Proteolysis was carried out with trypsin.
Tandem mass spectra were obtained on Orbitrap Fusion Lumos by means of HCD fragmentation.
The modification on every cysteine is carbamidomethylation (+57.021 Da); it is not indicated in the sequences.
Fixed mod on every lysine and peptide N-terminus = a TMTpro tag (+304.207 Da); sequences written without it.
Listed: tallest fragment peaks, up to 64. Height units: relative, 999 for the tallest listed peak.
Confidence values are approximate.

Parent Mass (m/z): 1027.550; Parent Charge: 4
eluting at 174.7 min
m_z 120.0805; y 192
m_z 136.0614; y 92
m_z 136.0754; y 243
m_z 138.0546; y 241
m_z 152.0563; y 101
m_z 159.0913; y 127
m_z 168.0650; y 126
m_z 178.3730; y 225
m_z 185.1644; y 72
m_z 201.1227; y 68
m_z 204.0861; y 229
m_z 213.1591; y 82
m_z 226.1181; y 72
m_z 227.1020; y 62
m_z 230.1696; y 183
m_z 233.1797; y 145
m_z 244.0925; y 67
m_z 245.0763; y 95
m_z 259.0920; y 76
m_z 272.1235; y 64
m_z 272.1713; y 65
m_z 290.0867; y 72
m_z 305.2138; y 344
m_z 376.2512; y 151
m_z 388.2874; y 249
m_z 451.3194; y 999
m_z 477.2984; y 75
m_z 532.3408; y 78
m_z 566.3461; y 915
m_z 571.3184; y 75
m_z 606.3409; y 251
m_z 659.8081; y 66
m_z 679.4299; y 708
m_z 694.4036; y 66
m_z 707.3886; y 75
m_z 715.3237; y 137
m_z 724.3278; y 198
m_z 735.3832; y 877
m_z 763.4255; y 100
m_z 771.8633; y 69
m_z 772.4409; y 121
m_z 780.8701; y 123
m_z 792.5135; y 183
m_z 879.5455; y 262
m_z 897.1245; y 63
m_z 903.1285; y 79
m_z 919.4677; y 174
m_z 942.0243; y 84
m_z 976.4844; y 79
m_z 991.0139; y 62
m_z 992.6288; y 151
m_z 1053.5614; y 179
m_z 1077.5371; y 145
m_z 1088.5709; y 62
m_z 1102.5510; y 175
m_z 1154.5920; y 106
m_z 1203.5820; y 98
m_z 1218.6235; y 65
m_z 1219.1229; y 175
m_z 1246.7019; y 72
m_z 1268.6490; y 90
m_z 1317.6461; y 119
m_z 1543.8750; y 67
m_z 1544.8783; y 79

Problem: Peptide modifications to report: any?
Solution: Yes, record phosphorylation on S10.

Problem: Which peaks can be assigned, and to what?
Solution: 185.1644 int. VL-CO | 201.1227 int. LS | 213.1591 int. VL | 227.1020 int. EP | 244.0925 int. DQ | 245.0763 int. DE | 259.0920 int. EE | 305.2138 whole tag | 376.2512 b1 | 451.3194 y1 | 477.2984 b2 | 566.3461 y2 | 606.3409 b3 | 679.4299 y3 | 707.3886 a4 | 735.3832 b4 | 763.4255 int. KSDQ | 792.5135 y4 | 879.5455 y5 | 919.4677 b6 | 976.4844 b7 | 992.6288 y6 | 1053.5614 b15-H3PO4++ | 1077.5371 b8 | 1102.5510 b15++ | 1154.5920 b17-H3PO4++ | 1203.5820 b17++ | 1218.6235 b18-H3PO4++ | 1219.1229 b18-H3PO4++ 13C

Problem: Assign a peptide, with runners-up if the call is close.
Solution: ATEEPSGTGS(+79.97)DELIKSDQVNGVLVLSLLDK
Probability correct: 0.95

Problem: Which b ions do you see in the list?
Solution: b1, b2, b3, b4, b6, b7, b8, b15 and b17.

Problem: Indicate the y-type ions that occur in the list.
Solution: y1, y2, y3, y4, y5 and y6.

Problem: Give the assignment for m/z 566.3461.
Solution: Peak m/z 566.3461 -> y2: the last 2 residues (DK), charge 1+.

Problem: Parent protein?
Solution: Caveolae-associated protein 1 (Cavin1, O54724), residues 33 to 62.